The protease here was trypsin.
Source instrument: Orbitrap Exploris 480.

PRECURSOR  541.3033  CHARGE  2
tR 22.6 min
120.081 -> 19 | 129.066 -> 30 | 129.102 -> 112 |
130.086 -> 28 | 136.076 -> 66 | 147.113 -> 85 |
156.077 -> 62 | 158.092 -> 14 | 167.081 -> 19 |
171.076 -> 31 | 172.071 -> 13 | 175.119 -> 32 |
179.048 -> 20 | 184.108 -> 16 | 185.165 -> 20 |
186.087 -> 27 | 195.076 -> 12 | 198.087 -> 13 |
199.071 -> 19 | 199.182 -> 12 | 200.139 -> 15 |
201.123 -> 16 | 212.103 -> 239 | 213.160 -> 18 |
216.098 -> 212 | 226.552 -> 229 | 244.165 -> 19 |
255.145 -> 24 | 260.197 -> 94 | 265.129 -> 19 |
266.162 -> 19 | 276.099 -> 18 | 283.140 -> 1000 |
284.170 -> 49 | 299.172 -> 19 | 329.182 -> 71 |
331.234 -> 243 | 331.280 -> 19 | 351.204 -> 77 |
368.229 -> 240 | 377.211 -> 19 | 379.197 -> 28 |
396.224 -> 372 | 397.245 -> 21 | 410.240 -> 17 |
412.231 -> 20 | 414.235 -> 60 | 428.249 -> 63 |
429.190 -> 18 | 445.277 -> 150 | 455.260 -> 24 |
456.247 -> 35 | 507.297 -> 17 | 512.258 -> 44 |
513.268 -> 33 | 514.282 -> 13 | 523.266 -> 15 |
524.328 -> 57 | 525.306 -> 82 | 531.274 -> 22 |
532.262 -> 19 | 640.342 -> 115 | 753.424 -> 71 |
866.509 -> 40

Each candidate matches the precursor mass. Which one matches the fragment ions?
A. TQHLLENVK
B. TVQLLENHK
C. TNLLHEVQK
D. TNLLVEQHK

Answer: D
The number of matched b and y ions is 1 for A, 7 for B, 7 for C and 9 for D.

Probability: 0.99
What each peak is: y1 = 147.113; y2 = 284.170; y3 = 412.231; y5 = 640.342; y6 = 753.424; y6²⁺ = 377.211; y7 = 866.509; b2 = 216.098; b3 = 329.182; y1-H2O = 129.102; y1-NH3 = 130.086; y2-H2O = 266.162; y4-H2O = 523.266; b2-H2O = 198.087; b2-NH3 = 199.071